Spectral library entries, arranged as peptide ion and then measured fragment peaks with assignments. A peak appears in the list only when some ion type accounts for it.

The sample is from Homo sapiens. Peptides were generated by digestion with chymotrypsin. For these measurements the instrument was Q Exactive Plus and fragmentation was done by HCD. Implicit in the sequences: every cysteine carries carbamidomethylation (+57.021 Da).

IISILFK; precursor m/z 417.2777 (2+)
199.18[1.000] a2
607.38[0.808] y5
294.18[0.376] y2
314.21[0.367] b3
720.46[0.315] y6
407.26[0.239] y3
201.12[0.222] internal-IS
129.10[0.185] y1-H2O
147.11[0.163] y1
227.17[0.148] b2
120.08[0.139] imm. F
173.13[0.089] internal-IS-CO
296.20[0.059] b3-H2O
520.35[0.059] y4
276.17[0.055] y2-H2O
461.27[0.053] internal-SILF
427.29[0.039] b4
130.09[0.035] y1-NH3
Match confidence: secure